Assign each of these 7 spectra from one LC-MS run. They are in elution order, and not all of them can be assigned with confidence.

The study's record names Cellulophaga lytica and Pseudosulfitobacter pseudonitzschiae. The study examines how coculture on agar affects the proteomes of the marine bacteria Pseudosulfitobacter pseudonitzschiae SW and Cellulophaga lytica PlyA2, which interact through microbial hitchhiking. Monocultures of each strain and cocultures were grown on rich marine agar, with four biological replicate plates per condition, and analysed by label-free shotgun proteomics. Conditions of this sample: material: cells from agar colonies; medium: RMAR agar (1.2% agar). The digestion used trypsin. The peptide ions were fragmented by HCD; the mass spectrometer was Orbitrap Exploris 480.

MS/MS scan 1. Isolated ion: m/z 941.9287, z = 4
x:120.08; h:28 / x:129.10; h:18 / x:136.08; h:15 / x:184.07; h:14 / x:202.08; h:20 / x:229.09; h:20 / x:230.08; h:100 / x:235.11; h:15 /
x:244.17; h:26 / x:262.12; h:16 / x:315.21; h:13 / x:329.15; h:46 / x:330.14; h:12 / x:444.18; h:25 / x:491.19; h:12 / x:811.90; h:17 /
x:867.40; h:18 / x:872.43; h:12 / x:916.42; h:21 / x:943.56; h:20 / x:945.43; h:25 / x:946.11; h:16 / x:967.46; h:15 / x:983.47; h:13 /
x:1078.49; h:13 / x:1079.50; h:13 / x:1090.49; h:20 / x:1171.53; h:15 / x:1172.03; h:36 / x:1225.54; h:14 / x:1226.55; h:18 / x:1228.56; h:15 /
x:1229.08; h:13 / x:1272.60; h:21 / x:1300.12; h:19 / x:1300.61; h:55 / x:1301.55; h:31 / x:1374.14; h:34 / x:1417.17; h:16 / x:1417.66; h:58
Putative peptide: NDVDFNNLSFGSIYMDHMLVC[+71.0371]DYKNGAWEAPK
Reliability: fairly confident, 90%
Alternative assignments: none
Labelled peaks:
x:120.08; h:28; ion:imm. F / x:129.10; h:18; ion:y1-H2O / x:136.08; h:15; ion:imm. Y / x:184.07; h:14; ion:none / x:202.08; h:20; ion:a2 / x:229.09; h:20; ion:none / x:230.08; h:100; ion:b2 / x:235.11; h:15; ion:none /
x:244.17; h:26; ion:y2 / x:262.12; h:16; ion:none / x:315.21; h:13; ion:y3 / x:329.15; h:46; ion:b3 / x:330.14; h:12; ion:none / x:444.18; h:25; ion:b4 / x:491.19; h:12; ion:int(DFNN) / x:811.90; h:17; ion:none /
x:867.40; h:18; ion:none / x:872.43; h:12; ion:y8 / x:916.42; h:21; ion:none / x:943.56; h:20; ion:none / x:945.43; h:25; ion:none / x:946.11; h:16; ion:none / x:967.46; h:15; ion:none / x:983.47; h:13; ion:none /
x:1078.49; h:13; ion:none / x:1079.50; h:13; ion:none / x:1090.49; h:20; ion:none / x:1171.53; h:15; ion:y19++ / x:1172.03; h:36; ion:y19++ 13C / x:1225.54; h:14; ion:none / x:1226.55; h:18; ion:none / x:1228.56; h:15; ion:none /
x:1229.08; h:13; ion:none / x:1272.60; h:21; ion:none / x:1300.12; h:19; ion:y22++ / x:1300.61; h:55; ion:y22++ 13C / x:1301.55; h:31; ion:b22++ / x:1374.14; h:34; ion:none / x:1417.17; h:16; ion:none / x:1417.66; h:58; ion:none

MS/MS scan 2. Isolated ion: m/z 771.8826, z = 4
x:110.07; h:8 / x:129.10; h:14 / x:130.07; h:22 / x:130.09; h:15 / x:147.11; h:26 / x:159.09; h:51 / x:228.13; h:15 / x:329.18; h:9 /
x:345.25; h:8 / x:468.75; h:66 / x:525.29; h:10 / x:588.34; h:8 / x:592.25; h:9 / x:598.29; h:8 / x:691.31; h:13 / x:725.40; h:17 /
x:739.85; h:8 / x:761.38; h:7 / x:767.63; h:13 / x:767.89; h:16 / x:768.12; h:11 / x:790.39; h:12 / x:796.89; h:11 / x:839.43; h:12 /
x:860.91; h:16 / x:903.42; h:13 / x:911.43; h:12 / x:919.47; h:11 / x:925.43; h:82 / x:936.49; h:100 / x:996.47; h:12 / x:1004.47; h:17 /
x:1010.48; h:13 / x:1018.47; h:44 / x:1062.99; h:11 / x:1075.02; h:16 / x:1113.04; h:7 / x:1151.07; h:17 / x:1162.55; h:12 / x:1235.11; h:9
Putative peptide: INTADTPAPYSPVLLEEWLPNHQDVVK, carrying a calcium ion in place of two protons (+37.947 Da) at an undetermined site
Reliability: tentative, 40%
Alternative assignments: none
Labelled peaks:
x:110.07; h:8; ion:imm. H / x:129.10; h:14; ion:y1-H2O / x:130.07; h:22; ion:none / x:130.09; h:15; ion:y1-NH3 / x:147.11; h:26; ion:y1 / x:159.09; h:51; ion:imm. W / x:228.13; h:15; ion:b2 / x:329.18; h:9; ion:b3 /
x:345.25; h:8; ion:y3 / x:468.75; h:66; ion:y8++ / x:525.29; h:10; ion:y9++ / x:588.34; h:8; ion:y5 / x:592.25; h:9; ion:int(PNHQD) / x:598.29; h:8; ion:b6-H2O / x:691.31; h:13; ion:int(PNHQDV) / x:725.40; h:17; ion:y6 /
x:739.85; h:8; ion:none / x:761.38; h:7; ion:none / x:767.63; h:13; ion:none / x:767.89; h:16; ion:none / x:768.12; h:11; ion:none / x:790.39; h:12; ion:none / x:796.89; h:11; ion:none / x:839.43; h:12; ion:y7 /
x:860.91; h:16; ion:none / x:903.42; h:13; ion:none / x:911.43; h:12; ion:none / x:919.47; h:11; ion:y8-NH3 / x:925.43; h:82; ion:none / x:936.49; h:100; ion:y8 / x:996.47; h:12; ion:none / x:1004.47; h:17; ion:none /
x:1010.48; h:13; ion:none / x:1018.47; h:44; ion:none / x:1062.99; h:11; ion:none / x:1075.02; h:16; ion:none / x:1113.04; h:7; ion:none / x:1151.07; h:17; ion:y19++ / x:1162.55; h:12; ion:none / x:1235.11; h:9; ion:y21++

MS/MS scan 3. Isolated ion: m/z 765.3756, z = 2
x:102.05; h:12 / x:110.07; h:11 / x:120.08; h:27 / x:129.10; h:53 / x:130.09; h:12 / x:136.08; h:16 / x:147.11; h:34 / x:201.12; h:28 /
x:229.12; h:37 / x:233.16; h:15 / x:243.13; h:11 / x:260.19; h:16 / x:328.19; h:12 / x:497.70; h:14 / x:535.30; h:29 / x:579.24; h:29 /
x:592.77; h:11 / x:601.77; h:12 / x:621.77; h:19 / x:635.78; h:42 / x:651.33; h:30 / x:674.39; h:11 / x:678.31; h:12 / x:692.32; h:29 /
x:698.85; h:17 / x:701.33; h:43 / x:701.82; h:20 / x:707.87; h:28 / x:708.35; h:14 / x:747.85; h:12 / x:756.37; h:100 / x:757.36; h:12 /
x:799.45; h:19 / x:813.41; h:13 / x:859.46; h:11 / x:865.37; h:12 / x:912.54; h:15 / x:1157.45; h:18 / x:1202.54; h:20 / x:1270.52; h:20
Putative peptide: DLVAADLEEYLIK plus a calcium ion in place of two protons (+37.947 Da), site not determined
Reliability: fairly confident, 90%
Alternative assignments: none
Labelled peaks:
x:102.05; h:12; ion:imm. E / x:110.07; h:11; ion:none / x:120.08; h:27; ion:none / x:129.10; h:53; ion:y1-H2O / x:130.09; h:12; ion:y1-NH3 / x:136.08; h:16; ion:imm. Y / x:147.11; h:34; ion:y1 / x:201.12; h:28; ion:a2 /
x:229.12; h:37; ion:b2 / x:233.16; h:15; ion:none / x:243.13; h:11; ion:int(LE) / x:260.19; h:16; ion:y2 / x:328.19; h:12; ion:b3 / x:497.70; h:14; ion:none / x:535.30; h:29; ion:none / x:579.24; h:29; ion:none /
x:592.77; h:11; ion:none / x:601.77; h:12; ion:y10++ / x:621.77; h:19; ion:none / x:635.78; h:42; ion:none / x:651.33; h:30; ion:y11++ / x:674.39; h:11; ion:none / x:678.31; h:12; ion:none / x:692.32; h:29; ion:none /
x:698.85; h:17; ion:y12-H2O++ / x:701.33; h:43; ion:none / x:701.82; h:20; ion:none / x:707.87; h:28; ion:y12++ / x:708.35; h:14; ion:none / x:747.85; h:12; ion:none / x:756.37; h:100; ion:precursor-H2O++ / x:757.36; h:12; ion:none /
x:799.45; h:19; ion:none / x:813.41; h:13; ion:none / x:859.46; h:11; ion:none / x:865.37; h:12; ion:b8 / x:912.54; h:15; ion:none / x:1157.45; h:18; ion:b10 / x:1202.54; h:20; ion:y10 / x:1270.52; h:20; ion:none

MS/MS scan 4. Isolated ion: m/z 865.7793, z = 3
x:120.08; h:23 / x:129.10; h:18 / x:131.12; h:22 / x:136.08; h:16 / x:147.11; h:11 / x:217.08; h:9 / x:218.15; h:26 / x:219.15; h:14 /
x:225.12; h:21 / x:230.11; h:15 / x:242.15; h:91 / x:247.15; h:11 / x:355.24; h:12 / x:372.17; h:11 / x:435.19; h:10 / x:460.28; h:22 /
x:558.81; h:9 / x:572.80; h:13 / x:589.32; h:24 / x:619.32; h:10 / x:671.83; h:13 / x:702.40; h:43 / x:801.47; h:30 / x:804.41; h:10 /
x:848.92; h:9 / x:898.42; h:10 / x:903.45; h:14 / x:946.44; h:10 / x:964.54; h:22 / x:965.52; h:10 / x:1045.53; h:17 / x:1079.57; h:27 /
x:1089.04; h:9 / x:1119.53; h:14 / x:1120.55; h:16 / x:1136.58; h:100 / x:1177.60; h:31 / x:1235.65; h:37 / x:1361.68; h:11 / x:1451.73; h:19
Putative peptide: IQLN(+0.98)DKFANVSEVGDYVLEEIAK
Reliability: tentative, 55%
Alternative assignments: IQLNDKFAN(+0.98)VSEVGDYVLEEIAK - tentative, 40%
Too few site-determining ions to place the modification firmly.
Labelled peaks (top candidate):
x:120.08; h:23; ion:imm. F / x:129.10; h:18; ion:y1-H2O / x:131.12; h:22; ion:none / x:136.08; h:16; ion:imm. Y / x:147.11; h:11; ion:y1 / x:217.08; h:9; ion:int(SE) / x:218.15; h:26; ion:y2 / x:219.15; h:14; ion:none /
x:225.12; h:21; ion:b2-NH3 / x:230.11; h:15; ion:none / x:242.15; h:91; ion:b2 / x:247.15; h:11; ion:none / x:355.24; h:12; ion:b3 / x:372.17; h:11; ion:none / x:435.19; h:10; ion:int(VGDY) / x:460.28; h:22; ion:y4 /
x:558.81; h:9; ion:none / x:572.80; h:13; ion:b10++ / x:589.32; h:24; ion:y5 / x:619.32; h:10; ion:none / x:671.83; h:13; ion:b12-H2O++ / x:702.40; h:43; ion:y6 / x:801.47; h:30; ion:y7 / x:804.41; h:10; ion:none /
x:848.92; h:9; ion:none / x:898.42; h:10; ion:none / x:903.45; h:14; ion:none / x:946.44; h:10; ion:none / x:964.54; h:22; ion:y8 / x:965.52; h:10; ion:none / x:1045.53; h:17; ion:b9 / x:1079.57; h:27; ion:y9 /
x:1089.04; h:9; ion:none / x:1119.53; h:14; ion:none / x:1120.55; h:16; ion:none / x:1136.58; h:100; ion:y10 / x:1177.60; h:31; ion:y21++ / x:1235.65; h:37; ion:y11 / x:1361.68; h:11; ion:none / x:1451.73; h:19; ion:y13

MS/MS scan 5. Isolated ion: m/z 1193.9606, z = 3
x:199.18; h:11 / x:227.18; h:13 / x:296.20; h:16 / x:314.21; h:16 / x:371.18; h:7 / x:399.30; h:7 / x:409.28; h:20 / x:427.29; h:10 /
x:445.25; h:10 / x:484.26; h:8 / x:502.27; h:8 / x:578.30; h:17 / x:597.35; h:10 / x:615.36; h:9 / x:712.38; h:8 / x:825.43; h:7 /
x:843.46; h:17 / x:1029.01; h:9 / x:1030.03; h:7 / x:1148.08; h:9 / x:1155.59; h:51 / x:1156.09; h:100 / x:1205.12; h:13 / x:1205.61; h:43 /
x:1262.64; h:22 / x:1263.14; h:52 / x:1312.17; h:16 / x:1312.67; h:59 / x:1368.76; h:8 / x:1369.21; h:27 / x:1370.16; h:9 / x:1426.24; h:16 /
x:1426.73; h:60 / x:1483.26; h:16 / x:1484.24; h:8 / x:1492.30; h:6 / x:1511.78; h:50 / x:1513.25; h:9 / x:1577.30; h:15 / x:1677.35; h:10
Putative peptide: LISLMGLDIVDVPGVTVN[+0.9840]RFC[+71.0371]SSGIETIGMATAK
Reliability: tentative, 40%
Alternative assignments: none
Labelled peaks:
x:199.18; h:11; ion:a2 / x:227.18; h:13; ion:b2 / x:296.20; h:16; ion:b3-H2O / x:314.21; h:16; ion:b3 / x:371.18; h:7; ion:none / x:399.30; h:7; ion:a4 / x:409.28; h:20; ion:b4-H2O / x:427.29; h:10; ion:b4 /
x:445.25; h:10; ion:int(ISLM) / x:484.26; h:8; ion:none / x:502.27; h:8; ion:none / x:578.30; h:17; ion:y6 / x:597.35; h:10; ion:b6-H2O / x:615.36; h:9; ion:b6 / x:712.38; h:8; ion:none / x:825.43; h:7; ion:none /
x:843.46; h:17; ion:b8 / x:1029.01; h:9; ion:none / x:1030.03; h:7; ion:none / x:1148.08; h:9; ion:none / x:1155.59; h:51; ion:none / x:1156.09; h:100; ion:y22++ / x:1205.12; h:13; ion:none / x:1205.61; h:43; ion:y23++ /
x:1262.64; h:22; ion:none / x:1263.14; h:52; ion:y24++ / x:1312.17; h:16; ion:none / x:1312.67; h:59; ion:y25++ / x:1368.76; h:8; ion:none / x:1369.21; h:27; ion:y26++ / x:1370.16; h:9; ion:none / x:1426.24; h:16; ion:none /
x:1426.73; h:60; ion:y27++ / x:1483.26; h:16; ion:y28++ / x:1484.24; h:8; ion:none / x:1492.30; h:6; ion:none / x:1511.78; h:50; ion:y29++ / x:1513.25; h:9; ion:none / x:1577.30; h:15; ion:y30++ / x:1677.35; h:10; ion:y32++

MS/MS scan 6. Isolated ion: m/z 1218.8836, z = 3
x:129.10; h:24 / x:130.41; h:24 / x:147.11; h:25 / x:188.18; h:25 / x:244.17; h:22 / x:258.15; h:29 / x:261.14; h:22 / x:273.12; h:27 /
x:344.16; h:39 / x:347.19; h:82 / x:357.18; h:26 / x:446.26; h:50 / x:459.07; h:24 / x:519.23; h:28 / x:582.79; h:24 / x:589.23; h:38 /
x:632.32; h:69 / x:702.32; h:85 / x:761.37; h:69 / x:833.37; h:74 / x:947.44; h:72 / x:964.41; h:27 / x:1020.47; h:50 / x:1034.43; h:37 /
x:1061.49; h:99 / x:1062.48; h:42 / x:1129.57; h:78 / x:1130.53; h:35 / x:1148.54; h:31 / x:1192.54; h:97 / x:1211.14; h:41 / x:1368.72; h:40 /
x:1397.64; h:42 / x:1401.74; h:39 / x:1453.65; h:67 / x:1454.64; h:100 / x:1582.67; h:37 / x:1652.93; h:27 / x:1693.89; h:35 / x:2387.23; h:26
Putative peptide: SGQAC[+71.0371]AIM[+15.9949]NSLGFENAYNLEGGFMNWEGEVAEK with an M+1 precursor
Reliability: leaning, 75%
Alternative assignments: SGQAC[+71.0371]AIM[+15.9949]N[+0.9840]SLGFENAYNLEGGFMNWEGEVAEK - doubtful, 5%
The extra dalton could be deamidation or an isotope peak.
Labelled peaks (top candidate):
x:129.10; h:24; ion:y1-H2O / x:130.41; h:24; ion:none / x:147.11; h:25; ion:y1 / x:188.18; h:25; ion:none / x:244.17; h:22; ion:none / x:258.15; h:29; ion:y2-H2O / x:261.14; h:22; ion:none / x:273.12; h:27; ion:b3 /
x:344.16; h:39; ion:b4 / x:347.19; h:82; ion:y3 / x:357.18; h:26; ion:none / x:446.26; h:50; ion:y4 / x:459.07; h:24; ion:none / x:519.23; h:28; ion:none / x:582.79; h:24; ion:none / x:589.23; h:38; ion:b6 /
x:632.32; h:69; ion:y6 / x:702.32; h:85; ion:b7 / x:761.37; h:69; ion:y7 / x:833.37; h:74; ion:none / x:947.44; h:72; ion:y8 / x:964.41; h:27; ion:none / x:1020.47; h:50; ion:none / x:1034.43; h:37; ion:none /
x:1061.49; h:99; ion:y9 / x:1062.48; h:42; ion:none / x:1129.57; h:78; ion:none / x:1130.53; h:35; ion:none / x:1148.54; h:31; ion:none / x:1192.54; h:97; ion:y10 / x:1211.14; h:41; ion:none / x:1368.72; h:40; ion:none /
x:1397.64; h:42; ion:none / x:1401.74; h:39; ion:none / x:1453.65; h:67; ion:y13 / x:1454.64; h:100; ion:y13 13C / x:1582.67; h:37; ion:y14 / x:1652.93; h:27; ion:none / x:1693.89; h:35; ion:none / x:2387.23; h:26; ion:none

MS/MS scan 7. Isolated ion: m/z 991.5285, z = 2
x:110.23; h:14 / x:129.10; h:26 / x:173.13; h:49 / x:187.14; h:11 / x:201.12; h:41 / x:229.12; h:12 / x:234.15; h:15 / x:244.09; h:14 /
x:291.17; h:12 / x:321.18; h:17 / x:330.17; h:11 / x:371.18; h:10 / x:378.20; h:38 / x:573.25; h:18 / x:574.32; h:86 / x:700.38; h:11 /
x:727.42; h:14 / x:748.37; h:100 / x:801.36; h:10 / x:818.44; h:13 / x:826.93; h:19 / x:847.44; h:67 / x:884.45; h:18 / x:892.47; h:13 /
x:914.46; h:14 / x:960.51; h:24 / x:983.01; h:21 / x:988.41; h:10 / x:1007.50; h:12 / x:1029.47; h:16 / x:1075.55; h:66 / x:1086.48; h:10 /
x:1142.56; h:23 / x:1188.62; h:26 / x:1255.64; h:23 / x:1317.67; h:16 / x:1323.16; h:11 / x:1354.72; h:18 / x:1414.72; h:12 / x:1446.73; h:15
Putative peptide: TLDQGLVLLDSVINSASSK, carrying a sodium ion in place of a proton (+21.982 Da) at an undetermined site
Reliability: fairly confident, 90%
Alternative assignments: none
Labelled peaks:
x:110.23; h:14; ion:none / x:129.10; h:26; ion:y1-H2O / x:173.13; h:49; ion:none / x:187.14; h:11; ion:a2 / x:201.12; h:41; ion:none / x:229.12; h:12; ion:none / x:234.15; h:15; ion:y2 / x:244.09; h:14; ion:none /
x:291.17; h:12; ion:none / x:321.18; h:17; ion:y3 / x:330.17; h:11; ion:b3 / x:371.18; h:10; ion:none / x:378.20; h:38; ion:none / x:573.25; h:18; ion:none / x:574.32; h:86; ion:none / x:700.38; h:11; ion:none /
x:727.42; h:14; ion:none / x:748.37; h:100; ion:none / x:801.36; h:10; ion:none / x:818.44; h:13; ion:y16-NH3++ / x:826.93; h:19; ion:y16++ / x:847.44; h:67; ion:none / x:884.45; h:18; ion:y17++ / x:892.47; h:13; ion:y9 /
x:914.46; h:14; ion:none / x:960.51; h:24; ion:none / x:983.01; h:21; ion:precursor-NH3++ / x:988.41; h:10; ion:none / x:1007.50; h:12; ion:none / x:1029.47; h:16; ion:y10 / x:1075.55; h:66; ion:none / x:1086.48; h:10; ion:none /
x:1142.56; h:23; ion:y11 / x:1188.62; h:26; ion:none / x:1255.64; h:23; ion:y12 / x:1317.67; h:16; ion:none / x:1323.16; h:11; ion:none / x:1354.72; h:18; ion:y13 / x:1414.72; h:12; ion:none / x:1446.73; h:15; ion:none